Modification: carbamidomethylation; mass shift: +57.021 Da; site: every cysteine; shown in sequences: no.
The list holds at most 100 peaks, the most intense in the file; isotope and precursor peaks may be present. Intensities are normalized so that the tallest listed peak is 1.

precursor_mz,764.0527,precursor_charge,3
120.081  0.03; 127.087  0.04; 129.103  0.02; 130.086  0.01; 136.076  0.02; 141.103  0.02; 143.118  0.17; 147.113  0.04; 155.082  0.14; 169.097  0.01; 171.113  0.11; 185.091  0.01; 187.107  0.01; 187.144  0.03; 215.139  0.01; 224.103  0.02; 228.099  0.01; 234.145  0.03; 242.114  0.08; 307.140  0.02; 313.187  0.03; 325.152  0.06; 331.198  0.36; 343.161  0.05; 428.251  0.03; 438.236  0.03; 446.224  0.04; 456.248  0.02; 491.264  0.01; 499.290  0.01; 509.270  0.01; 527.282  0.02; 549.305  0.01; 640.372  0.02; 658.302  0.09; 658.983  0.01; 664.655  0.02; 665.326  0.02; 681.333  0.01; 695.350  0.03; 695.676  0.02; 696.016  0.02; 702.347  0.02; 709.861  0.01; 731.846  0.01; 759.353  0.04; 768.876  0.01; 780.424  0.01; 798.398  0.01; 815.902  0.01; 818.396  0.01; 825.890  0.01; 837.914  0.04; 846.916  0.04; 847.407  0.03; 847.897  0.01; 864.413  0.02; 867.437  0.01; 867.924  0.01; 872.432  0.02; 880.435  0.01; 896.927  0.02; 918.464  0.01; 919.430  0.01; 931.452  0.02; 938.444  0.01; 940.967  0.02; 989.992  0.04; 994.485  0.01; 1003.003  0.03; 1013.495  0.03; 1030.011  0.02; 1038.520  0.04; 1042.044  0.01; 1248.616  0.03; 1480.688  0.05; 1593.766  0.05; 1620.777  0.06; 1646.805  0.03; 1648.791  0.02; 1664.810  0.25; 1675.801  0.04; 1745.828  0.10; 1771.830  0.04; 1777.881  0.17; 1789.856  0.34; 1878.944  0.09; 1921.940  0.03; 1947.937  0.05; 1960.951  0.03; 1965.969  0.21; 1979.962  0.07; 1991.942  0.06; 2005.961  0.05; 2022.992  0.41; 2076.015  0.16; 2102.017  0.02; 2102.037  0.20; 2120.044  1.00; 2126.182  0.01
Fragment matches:
127.087: internal PG-CO
129.103: y1-H2O
130.086: y1-NH3
141.103: internal AP-CO
143.118: a2
147.113: y1
155.082: internal PG
169.097: internal AP
171.113: b2
185.091: internal PS
187.144: internal TI-CO
215.139: internal TI
224.103: internal PGS-H2O
234.145: y2
242.114: internal PGS
313.187: y3-H2O
331.198: y3
343.161: internal PGST
446.224: y4
456.248: internal PGSTI
527.282: internal PGSTIA
658.302: y6
731.846: y14-H2O++
759.353: y7
872.432: y8
880.435: y17-H2O++
931.452: y18-NH3++
1003.003: y20-H2O++
1480.688: y14
1593.766: y15
1646.805: y16-H2O
1664.810: y16
1777.881: y17
1878.944: y18
1965.969: y19
2005.961: y20-NH3
2022.992: y20
2102.037: y21-H2O
2120.044: y21
Top hit: VAPGSTIALGTLVAEITPDDPSK, carrying a calcium ion in place of two protons (+37.947 Da) at an undetermined site - fairly high, 90%
Taxon: Trypanosoma brucei

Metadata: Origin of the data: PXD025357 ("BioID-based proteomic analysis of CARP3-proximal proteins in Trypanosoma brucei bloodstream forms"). The sample was taken from Trypanosoma brucei. Recorded for this sample: material: cells; time: bloodstream form. Digested with trypsin. What were the spectra measured on? Q Exactive. Peaks come from MaxQuant's processed lists, in which most multiply charged fragments are given as 1+.